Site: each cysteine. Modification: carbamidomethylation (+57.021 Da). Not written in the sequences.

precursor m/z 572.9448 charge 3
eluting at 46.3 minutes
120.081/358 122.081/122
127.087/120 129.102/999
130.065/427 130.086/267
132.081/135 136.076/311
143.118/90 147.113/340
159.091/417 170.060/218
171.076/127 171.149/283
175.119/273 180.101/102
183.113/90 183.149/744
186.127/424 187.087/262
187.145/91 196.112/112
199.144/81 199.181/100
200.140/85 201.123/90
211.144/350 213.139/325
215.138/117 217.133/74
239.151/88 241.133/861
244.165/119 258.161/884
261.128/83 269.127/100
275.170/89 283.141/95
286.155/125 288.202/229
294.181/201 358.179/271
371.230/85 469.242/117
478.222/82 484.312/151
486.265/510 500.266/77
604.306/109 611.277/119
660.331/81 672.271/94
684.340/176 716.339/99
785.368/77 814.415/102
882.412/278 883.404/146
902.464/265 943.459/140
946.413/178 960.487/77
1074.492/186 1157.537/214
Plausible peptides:
- WVPLM[Oxidation]MEGRDPNQK	90%
- WVPLMM[Oxidation]EGRDPNQK	10%
Mods: oxidation on M5 | Elemental formula: C74H117N21O22S2 | Matched intensity: 36% | Bond coverage: 8 of 13 | Precursor neutral mass: 1715.813 Da | Order taken from the database: W1-V2, P3-L4, G8-D10, P11-N12
Ion assignments (best match): 129.10: y1-H2O; 258.16: a2; 486.27: y4; 159.09: immonium W; 147.11: y1; 358.18: int PLM[Oxidation]; 130.09: y1-NH3; 1157.54: y10-CH4SO; 1074.49: y9; 684.34: y12-CH4SO++; 943.46: y8; 286.16: b2; 611.28: y10++; 469.24: y4-NH3; 814.42: y7; 716.34: y12++; 275.17: y2

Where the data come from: The proteins had been digested by trypsin. The mass spectrometer used was Q Exactive, with HCD as the fragmentation method.